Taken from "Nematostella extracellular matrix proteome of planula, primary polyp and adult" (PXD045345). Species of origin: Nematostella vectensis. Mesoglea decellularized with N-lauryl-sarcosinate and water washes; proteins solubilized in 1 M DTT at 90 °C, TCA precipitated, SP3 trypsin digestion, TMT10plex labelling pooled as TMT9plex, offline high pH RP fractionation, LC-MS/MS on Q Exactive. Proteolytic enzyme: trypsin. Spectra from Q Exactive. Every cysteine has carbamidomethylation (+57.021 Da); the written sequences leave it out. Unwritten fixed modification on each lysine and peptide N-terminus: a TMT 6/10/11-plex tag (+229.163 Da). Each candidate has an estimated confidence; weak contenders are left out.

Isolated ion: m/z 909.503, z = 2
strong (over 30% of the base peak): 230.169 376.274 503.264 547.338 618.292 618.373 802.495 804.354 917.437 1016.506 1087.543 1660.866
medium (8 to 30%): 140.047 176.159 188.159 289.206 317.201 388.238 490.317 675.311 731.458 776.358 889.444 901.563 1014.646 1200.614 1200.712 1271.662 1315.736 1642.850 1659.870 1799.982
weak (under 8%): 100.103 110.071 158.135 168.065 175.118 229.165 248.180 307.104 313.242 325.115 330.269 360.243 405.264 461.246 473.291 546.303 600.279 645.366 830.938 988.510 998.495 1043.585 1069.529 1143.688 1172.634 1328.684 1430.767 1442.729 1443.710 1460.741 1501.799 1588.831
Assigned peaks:
376.274: y1
490.317: y2
547.338: y3
618.373: y4
731.458: y5
802.495: y6
901.563: y7
1014.646: y8
1143.688: y9
1200.712: y10
1315.736: y11
1430.767: y12
1501.799: y13
317.201: b1
388.238: b2
503.264: b3
618.292: b4
675.311: b5
804.354: b6
917.437: b7
1016.506: b8
1087.543: b9
1271.662: b11
1328.684: b12
1442.729: b13
473.291: y2-NH3
600.279: b4-H2O
998.495: b8-H2O
1069.529: b9-H2O
289.206: a1
360.243: a2
776.358: a6
889.444: a7
988.510: a8
230.169: cleaved tag
Hits:
1. SADDGELVAIAGNK: firm
PTMs: only the fixed ones
Molecular formula: C72[13C]8H134N18[15N]2O27
Calculated mass: 1816.9936 Da
Intensity explained: 80%
Bonds covered: 13 of 13
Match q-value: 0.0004
Protein: VWFA domain-containing protein (NEMVEDRAFT_v1g207953, A7S7E3)
Observed mass: 1816.991 Da